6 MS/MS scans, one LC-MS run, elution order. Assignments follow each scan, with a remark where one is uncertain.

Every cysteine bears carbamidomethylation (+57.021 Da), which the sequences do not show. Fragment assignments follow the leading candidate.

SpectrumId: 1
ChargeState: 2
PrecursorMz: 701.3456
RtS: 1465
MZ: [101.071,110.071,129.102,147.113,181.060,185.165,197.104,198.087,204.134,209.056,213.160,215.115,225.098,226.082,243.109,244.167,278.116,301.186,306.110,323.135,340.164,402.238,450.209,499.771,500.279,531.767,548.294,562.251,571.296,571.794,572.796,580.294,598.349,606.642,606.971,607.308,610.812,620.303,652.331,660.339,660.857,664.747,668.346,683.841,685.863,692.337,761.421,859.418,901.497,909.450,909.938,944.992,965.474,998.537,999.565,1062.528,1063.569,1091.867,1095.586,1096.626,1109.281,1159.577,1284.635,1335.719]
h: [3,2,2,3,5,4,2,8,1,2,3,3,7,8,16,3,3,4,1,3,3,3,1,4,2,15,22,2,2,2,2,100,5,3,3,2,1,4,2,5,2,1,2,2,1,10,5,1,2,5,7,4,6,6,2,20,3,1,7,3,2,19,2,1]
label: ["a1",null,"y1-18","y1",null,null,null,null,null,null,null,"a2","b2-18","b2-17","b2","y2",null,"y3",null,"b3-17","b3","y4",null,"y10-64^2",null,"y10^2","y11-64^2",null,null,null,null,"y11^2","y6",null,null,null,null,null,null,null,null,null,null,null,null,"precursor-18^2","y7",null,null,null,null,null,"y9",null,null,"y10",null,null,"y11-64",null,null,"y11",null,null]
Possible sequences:
- QNPPGM[Oxidation]YPVTGPK, probability 99%
Backbone bonds with an ion: 9 of 12

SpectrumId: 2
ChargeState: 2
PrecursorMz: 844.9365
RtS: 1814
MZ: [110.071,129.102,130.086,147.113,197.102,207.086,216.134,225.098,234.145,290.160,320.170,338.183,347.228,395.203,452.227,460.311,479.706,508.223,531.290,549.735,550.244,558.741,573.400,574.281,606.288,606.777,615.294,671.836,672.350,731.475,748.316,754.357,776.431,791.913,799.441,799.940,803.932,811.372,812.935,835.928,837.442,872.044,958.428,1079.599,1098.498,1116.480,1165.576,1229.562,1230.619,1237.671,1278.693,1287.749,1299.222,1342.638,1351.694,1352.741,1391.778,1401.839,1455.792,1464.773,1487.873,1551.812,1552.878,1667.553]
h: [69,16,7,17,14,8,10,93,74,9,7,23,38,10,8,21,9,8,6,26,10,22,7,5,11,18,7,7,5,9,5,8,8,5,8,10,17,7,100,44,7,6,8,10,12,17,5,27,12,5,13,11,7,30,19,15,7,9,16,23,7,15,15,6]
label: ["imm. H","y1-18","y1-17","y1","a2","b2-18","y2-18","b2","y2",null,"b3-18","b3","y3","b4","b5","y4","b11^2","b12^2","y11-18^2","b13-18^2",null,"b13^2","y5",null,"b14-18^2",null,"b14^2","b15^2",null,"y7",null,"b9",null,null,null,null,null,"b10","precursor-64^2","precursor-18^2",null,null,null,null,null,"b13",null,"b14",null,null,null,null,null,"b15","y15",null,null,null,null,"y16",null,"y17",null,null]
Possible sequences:
- HSLGGGTGSGM[Oxidation]GTLLLSK, probability 50%
- HSLGGGTGSGM[Oxidation]GTLLISK, probability 50%
These differ only by I and L, which have the same mass.

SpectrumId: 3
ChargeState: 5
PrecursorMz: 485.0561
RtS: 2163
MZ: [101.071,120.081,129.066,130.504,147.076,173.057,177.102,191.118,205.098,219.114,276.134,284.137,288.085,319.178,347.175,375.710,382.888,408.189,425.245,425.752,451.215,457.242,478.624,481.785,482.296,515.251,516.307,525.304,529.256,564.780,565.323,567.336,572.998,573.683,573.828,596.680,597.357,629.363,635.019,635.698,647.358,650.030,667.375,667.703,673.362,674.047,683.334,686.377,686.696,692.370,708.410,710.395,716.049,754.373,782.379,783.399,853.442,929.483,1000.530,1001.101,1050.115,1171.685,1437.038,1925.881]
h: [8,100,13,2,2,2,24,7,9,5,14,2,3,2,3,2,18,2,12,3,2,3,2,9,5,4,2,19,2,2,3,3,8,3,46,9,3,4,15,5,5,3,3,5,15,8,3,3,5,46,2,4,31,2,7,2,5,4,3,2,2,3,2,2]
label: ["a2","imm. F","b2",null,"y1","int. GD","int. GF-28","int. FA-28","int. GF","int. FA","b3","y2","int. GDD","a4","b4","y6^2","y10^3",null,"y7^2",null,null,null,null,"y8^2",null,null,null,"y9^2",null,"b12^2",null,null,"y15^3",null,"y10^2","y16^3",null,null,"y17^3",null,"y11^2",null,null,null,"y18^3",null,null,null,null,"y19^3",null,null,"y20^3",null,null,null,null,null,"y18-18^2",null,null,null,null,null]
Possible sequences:
- AGFAGDDAPRAVFPSIVGRPRHQ, probability 99%
Backbone bonds with an ion: 15 of 22

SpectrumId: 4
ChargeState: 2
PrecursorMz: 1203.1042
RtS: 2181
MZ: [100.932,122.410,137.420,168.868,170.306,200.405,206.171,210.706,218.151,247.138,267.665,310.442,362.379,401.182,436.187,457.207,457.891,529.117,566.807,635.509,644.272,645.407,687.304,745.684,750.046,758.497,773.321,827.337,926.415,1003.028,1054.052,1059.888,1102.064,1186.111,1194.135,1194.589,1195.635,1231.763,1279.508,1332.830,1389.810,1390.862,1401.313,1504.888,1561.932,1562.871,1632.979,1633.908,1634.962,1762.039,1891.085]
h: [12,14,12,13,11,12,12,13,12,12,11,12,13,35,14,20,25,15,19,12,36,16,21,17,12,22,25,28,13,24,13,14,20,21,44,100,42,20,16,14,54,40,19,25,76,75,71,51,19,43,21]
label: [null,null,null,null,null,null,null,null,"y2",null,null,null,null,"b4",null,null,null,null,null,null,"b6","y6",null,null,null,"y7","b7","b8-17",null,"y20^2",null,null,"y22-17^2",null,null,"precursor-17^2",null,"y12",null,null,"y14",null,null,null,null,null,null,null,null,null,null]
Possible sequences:
- ANNTNEEAGDGTTTATVLARSIAK, probability 90%
Backbone bonds with an ion: 8 of 23

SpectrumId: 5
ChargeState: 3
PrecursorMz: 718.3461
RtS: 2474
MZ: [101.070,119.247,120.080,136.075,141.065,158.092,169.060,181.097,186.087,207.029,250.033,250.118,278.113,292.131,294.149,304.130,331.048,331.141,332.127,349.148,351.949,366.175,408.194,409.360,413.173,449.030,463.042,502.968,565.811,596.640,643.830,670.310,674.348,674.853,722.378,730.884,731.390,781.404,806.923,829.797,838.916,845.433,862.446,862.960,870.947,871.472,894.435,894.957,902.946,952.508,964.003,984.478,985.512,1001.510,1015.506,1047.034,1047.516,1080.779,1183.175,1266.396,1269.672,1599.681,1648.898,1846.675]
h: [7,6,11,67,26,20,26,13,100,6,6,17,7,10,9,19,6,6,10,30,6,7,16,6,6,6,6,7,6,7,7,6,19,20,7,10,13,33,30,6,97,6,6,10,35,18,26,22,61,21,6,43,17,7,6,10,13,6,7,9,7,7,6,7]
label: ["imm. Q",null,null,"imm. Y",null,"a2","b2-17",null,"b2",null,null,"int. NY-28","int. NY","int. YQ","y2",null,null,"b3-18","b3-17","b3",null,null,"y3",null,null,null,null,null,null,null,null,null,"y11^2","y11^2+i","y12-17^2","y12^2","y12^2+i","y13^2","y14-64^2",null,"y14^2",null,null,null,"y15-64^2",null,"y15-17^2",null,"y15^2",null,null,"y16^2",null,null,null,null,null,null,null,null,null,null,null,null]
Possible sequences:
- ANYQDTIGRLQDEIQNM[Oxidation]K, probability 90%
Backbone bonds with an ion: 8 of 17

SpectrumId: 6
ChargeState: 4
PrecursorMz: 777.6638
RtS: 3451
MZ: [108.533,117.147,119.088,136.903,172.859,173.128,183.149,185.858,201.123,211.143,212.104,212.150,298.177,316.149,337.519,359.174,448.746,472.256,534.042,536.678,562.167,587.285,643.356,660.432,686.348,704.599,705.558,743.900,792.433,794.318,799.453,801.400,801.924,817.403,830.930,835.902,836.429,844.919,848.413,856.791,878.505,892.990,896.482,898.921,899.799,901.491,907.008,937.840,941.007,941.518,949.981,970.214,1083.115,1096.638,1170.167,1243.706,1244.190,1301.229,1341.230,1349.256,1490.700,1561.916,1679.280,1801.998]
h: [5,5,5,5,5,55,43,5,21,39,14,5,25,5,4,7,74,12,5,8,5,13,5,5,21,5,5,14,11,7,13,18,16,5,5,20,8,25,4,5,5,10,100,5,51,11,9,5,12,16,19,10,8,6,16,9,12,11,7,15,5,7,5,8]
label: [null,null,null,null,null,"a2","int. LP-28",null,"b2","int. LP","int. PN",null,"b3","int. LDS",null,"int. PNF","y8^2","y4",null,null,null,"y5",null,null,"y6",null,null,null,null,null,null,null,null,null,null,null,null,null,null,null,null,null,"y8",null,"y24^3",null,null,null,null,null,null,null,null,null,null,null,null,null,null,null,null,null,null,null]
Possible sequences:
- SLPLPNFSSLNLRETNLDSLPLVDTHSK, probability 90%
Backbone bonds with an ion: 7 of 27

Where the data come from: Organism of origin: Homo sapiens. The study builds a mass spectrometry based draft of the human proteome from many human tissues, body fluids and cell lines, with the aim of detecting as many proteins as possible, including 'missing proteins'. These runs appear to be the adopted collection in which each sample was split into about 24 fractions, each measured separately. Fragmentation used: HCD.